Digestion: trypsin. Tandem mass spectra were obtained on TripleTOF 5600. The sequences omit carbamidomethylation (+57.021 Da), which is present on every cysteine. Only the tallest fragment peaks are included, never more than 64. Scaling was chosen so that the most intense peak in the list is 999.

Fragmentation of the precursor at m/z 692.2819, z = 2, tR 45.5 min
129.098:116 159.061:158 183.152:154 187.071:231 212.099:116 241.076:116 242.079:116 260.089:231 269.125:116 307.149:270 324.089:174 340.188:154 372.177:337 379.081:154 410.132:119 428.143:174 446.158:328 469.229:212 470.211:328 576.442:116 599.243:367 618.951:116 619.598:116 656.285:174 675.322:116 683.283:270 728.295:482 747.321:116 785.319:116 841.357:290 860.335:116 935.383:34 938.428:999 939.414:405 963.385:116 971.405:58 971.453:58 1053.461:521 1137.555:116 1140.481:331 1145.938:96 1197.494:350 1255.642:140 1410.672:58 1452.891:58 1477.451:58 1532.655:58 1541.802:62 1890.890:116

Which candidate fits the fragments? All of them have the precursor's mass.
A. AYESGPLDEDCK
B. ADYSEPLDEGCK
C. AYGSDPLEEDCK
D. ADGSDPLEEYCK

D: ADGSDPLEEYCK. The b and y ions that match come to 1 for A, 3 for B, 1 for C and 12 for D.

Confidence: fairly confident
Ion assignments: 187.071 -> b_2 | 242.079 -> internal DGS-H2O | 260.089 -> internal DGS | 307.149 -> y_2 | 340.188 -> internal PLE | 372.177 -> internal LEE | 428.143 -> b_5-H2O | 446.158 -> b_5 | 469.229 -> internal PLEE | 470.211 -> y_3 | 599.243 -> y_4 | 656.285 -> b_7 | 683.283 -> p-H2O++ | 728.295 -> y_5 | 785.319 -> b_8 | 938.428 -> y_7 | 1053.461 -> y_8 | 1140.481 -> y_9 | 1197.494 -> y_10